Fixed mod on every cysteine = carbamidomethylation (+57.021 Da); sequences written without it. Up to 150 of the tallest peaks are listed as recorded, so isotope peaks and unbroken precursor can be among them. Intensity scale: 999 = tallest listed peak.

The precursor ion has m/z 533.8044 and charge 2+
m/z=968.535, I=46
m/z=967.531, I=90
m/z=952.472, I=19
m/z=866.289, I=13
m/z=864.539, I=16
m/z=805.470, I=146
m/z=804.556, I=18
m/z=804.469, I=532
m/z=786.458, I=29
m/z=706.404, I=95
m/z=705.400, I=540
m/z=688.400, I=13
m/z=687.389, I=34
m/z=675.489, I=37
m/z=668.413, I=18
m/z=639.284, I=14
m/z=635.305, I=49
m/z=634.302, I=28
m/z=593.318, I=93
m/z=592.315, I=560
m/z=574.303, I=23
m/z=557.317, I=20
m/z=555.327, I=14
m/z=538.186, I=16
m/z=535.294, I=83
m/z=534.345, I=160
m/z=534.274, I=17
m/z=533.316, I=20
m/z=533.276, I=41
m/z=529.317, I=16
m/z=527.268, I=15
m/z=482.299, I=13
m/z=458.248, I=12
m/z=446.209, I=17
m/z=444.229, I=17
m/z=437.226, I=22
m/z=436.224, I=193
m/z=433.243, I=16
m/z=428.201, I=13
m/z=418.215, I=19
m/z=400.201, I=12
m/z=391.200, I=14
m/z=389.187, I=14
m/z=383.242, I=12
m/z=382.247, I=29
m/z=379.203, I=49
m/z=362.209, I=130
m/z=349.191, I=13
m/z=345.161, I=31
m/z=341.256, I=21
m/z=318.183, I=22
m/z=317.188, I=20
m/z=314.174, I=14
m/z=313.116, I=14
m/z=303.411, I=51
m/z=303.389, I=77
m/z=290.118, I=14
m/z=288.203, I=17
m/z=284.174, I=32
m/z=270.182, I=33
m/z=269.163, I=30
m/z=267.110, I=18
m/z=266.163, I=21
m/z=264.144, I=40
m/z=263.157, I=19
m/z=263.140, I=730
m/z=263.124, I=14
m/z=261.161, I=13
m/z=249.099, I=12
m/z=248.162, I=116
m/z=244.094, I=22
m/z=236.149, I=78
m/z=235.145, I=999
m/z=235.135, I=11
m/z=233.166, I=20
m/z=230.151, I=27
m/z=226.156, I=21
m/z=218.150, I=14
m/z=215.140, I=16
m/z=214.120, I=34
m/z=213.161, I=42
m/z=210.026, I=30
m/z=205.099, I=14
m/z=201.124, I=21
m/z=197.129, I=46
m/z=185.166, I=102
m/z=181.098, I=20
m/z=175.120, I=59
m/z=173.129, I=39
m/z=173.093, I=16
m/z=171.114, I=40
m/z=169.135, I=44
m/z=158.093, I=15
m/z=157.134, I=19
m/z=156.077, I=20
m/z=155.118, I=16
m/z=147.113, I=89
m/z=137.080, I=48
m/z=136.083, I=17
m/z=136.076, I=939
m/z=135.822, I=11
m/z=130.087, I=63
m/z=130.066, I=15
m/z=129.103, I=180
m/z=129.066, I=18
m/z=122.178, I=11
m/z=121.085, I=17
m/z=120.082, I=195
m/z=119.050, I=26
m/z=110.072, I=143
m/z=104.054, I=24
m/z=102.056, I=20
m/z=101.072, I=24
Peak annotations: 104.054 immonium M | 129.103 y1-H2O | 130.087 y1-NH3 | 136.076 immonium Y | 137.080 immonium Y isotope | 147.113 y1 | 171.114 internal-IG | 185.166 internal-VI-CO | 213.161 internal-VI | 214.120 internal-GVG | 230.151 y2-H2O | 235.145 a2 | 236.149 a2 isotope | 248.162 y2 | 263.140 b2 | 264.144 b2 isotope | 270.182 internal-VIG | 290.118 internal-GMT | 345.161 internal-GVGM | 362.209 b3 | 379.203 y3 | 389.187 internal-VGMT | 418.215 y4-H2O | 436.224 y4 | 437.226 y4 isotope | 574.303 y6-H2O | 592.315 y6 | 593.318 y6 isotope | 687.389 y7-H2O | 705.400 y7 | 706.404 y7 isotope | 786.458 y8-H2O | 804.469 y8 | 805.470 y8 isotope | 967.531 y9 | 968.535 y9 isotope
ID: VYVIGVGMTK - very strong, 99%
Elemental formula: C49H83N11O13S
Monoisotopic mass: 1065.5893 Da
Precursor error: +4.7 ppm
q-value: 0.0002
From protein: propanoyl-CoA C-acyltransferase (Dmel\CG17597, Q9VJ44)
Protein positions: 6-15
Residues the ladder does not order: G5-V6

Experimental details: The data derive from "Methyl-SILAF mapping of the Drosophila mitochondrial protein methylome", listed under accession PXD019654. The sample analysed here came from Drosophila melanogaster. Digestion protease: trypsin. Ion dissociation was performed by HCD.